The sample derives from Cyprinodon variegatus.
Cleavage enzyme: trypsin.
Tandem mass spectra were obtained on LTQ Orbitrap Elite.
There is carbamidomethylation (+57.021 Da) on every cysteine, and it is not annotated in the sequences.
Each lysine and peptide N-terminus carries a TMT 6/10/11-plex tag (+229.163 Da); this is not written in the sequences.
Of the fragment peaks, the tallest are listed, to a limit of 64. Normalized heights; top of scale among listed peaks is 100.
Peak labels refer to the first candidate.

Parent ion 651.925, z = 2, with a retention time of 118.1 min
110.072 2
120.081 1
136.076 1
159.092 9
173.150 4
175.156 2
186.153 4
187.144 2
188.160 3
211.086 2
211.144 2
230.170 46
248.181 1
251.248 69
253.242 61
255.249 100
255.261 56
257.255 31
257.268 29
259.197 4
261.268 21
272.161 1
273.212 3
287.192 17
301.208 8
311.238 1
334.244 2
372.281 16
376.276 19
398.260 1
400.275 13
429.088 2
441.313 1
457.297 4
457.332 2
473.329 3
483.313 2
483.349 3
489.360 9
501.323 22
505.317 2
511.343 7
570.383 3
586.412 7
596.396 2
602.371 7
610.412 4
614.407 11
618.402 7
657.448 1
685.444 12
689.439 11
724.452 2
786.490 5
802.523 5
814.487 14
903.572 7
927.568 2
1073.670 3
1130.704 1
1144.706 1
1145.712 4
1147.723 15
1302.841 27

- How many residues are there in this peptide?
  The peptide has 8 residues.

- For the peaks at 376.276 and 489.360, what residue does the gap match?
  For a gap of 113.084, the match is leucine or isoleucine (L/I), with residue mass 113.084.

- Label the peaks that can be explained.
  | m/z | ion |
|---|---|
| 376.276 | y1 |
| 489.360 | y2 |
| 618.402 | y3 |
| 689.439 | y4 |
| 802.523 | y5 |
| 903.572 | y6 |
| 287.192 | b1 |
| 400.275 | b2 |
| 501.323 | b3 |
| 614.407 | b4 |
| 685.444 | b5 |
| 814.487 | b6 |
| 927.568 | b7 |
| 483.313 | b3-18 |
| 596.396 | b4-18 |
| 259.197 | a1 |
| 372.281 | a2 |
| 473.329 | a3 |
| 586.412 | a4 |
| 657.448 | a5 |
| 786.490 | a6 |
| 1302.841 | precursor |
| 230.170 | intact tag |

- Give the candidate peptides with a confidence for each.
  1. GITIAELK [99%]

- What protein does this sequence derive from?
  Tubulin folding cofactor B (A0A3Q2CFH8), residues 33 to 40.

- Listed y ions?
  y1, y2, y3, y4, y5 and y6.